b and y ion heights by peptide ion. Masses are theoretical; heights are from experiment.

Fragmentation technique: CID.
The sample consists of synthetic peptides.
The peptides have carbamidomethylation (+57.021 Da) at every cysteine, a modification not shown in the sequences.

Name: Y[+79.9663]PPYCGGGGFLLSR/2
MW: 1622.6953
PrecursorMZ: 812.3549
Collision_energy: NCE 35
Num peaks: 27
262.151 7 y2
341.090 17 b2
375.235 11 y3
438.142 2 b3
488.319 12 y4
512.256 2 y10++
593.787 2 y11++
601.206 34 b4
635.388 5 y5
642.314 100 y12++
690.840 81 y13++
692.409 8 y6
749.430 12 y7
761.236 24 b5
806.452 9 y8
863.473 60 y9
875.279 6 b7
932.301 6 b8
989.322 4 b9
1023.504 98 y10
1136.391 10 b10
1186.567 11 y11
1249.475 16 b11
1283.620 64 y12
1362.559 16 b12
1380.673 3 y13
1449.591 4 b13

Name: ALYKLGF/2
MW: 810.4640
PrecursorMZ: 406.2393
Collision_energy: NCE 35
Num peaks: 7
185.128 30 b2
314.179 2 y5++
348.192 2 b3
370.721 3 y6++
464.287 5 y4
627.350 100 y5
646.392 1 b6

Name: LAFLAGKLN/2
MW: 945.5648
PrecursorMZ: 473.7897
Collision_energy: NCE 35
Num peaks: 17
185.128 15 b2
246.145 3 y2
332.197 28 b3
374.240 5 y3
381.729 48 y7++
407.763 1 b8++
417.248 19 y8++
431.261 100 y4
445.281 43 b4
502.298 86 y5
516.318 69 b5
573.340 4 b6
615.382 32 y6
701.434 6 b7
762.451 41 y7
814.519 21 b8
833.488 2 y8

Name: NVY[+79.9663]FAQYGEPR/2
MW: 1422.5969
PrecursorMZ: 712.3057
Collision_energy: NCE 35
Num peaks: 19
214.119 9 b2
272.172 58 y2
401.214 14 y3
457.148 32 b3
458.236 63 y4
604.217 22 b4
605.750 9 y9++
621.299 71 y5
655.284 11 y10++
675.254 33 b5
749.358 36 y6
803.312 40 b6
820.395 34 y7
966.376 46 b7
967.463 79 y8
1023.397 14 b8
1152.440 69 b9
1210.493 100 y9
1249.493 2 b10

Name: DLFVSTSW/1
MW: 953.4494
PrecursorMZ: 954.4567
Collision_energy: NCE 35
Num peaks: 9
292.129 5 y2
376.187 29 b3
475.255 39 b4
480.209 29 y4
562.287 62 b5
579.277 30 y5
663.335 38 b6
726.346 25 y6
750.367 100 b7

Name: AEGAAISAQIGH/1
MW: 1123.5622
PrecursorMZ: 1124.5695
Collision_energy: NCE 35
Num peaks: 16
326.182 5 y3
400.183 8 b5
454.241 14 y4
513.267 20 b6
525.278 29 y5
600.299 14 b7
612.310 71 y6
671.336 21 b8
725.394 31 y7
796.431 36 y8
799.394 93 b9
867.468 21 y9
912.479 91 b10
924.490 100 y10
969.500 53 b11
1053.532 7 y11

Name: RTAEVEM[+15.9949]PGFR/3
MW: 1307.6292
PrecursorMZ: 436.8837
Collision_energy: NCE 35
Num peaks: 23
175.119 2 y1
229.622 2 b4++
238.634 22 y4++
258.156 1 b2
279.156 3 b5++
312.152 25 y5++
322.187 2 y2
329.193 4 b3
343.677 10 b6++
376.673 15 y6++
379.209 5 y3
417.195 88 b7++
426.208 6 y7++
458.236 18 b4
476.262 100 y4
494.232 2 b9++
557.304 34 b5
567.766 1 b10++
576.771 1 y10++
623.297 15 y5
686.347 16 b6
752.340 3 y6
833.382 8 b7

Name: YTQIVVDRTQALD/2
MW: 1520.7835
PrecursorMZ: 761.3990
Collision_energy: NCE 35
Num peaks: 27
247.129 5 y2
318.166 6 y3
393.177 7 b3
446.225 5 y4
488.267 2 b8++
506.261 11 b4
538.790 1 b9++
547.272 6 y5
565.314 2 y10++
602.820 9 b10++
605.329 17 b5
629.344 41 y11++
638.338 74 b11++
679.867 1 y12++
694.880 100 b12++
703.373 10 y6
704.398 16 b6
818.400 23 y7
819.425 16 b7
917.469 38 y8
975.526 11 b8
1016.537 27 y9
1076.573 12 b9
1129.621 7 y10
1204.632 22 b10
1257.680 2 y11
1275.669 17 b11

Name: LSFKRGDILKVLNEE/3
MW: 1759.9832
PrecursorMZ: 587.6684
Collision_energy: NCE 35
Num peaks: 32
201.123 3 b2
277.103 3 y2
345.208 1 b6++
391.146 5 y3
402.722 46 b7++
422.742 1 y7++
459.264 10 b8++
476.287 2 b4
479.284 2 y8++
504.230 5 y4
515.806 15 b9++
536.798 2 y9++
565.309 3 y10++
579.853 1 b10++
603.298 4 y5
629.388 26 b11++
632.388 3 b5
643.359 10 y11++
685.930 32 b12++
689.409 2 b6
707.407 26 y12++
731.393 14 y6
742.951 40 b13++
780.941 61 y13++
804.436 7 b7
807.472 100 b14++
824.457 46 y14++
844.477 11 y7
917.520 5 b8
957.562 18 y8
1030.604 6 b9
1129.610 1 y10

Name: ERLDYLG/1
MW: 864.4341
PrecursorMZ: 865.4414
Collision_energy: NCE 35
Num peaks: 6
286.151 7 b2
399.235 4 b3
514.262 100 b4
677.325 20 b5
736.399 53 y6
790.409 23 b6

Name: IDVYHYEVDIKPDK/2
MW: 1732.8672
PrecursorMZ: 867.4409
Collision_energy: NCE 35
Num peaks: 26
262.140 2 y2
328.187 4 b3
359.193 54 y3
472.258 3 y8++
487.287 18 y4
600.372 67 y5
622.320 15 y10++
628.309 21 b5
703.851 24 y11++
715.398 15 y6
736.875 3 b12++
753.385 92 y12++
791.372 27 b6
794.388 22 b13++
810.899 9 y13++
814.467 15 y7
920.415 24 b7
943.509 25 y8
1019.483 31 b8
1106.573 52 y9
1134.510 100 b9
1243.632 27 y10
1247.594 58 b10
1375.689 37 b11
1406.695 5 y11
1587.769 2 b13

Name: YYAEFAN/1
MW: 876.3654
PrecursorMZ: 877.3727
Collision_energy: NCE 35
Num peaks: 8
327.134 3 b2
351.166 4 y3
398.171 4 b3
480.209 5 y4
527.214 11 b4
551.246 8 y5
674.282 34 b5
745.319 100 b6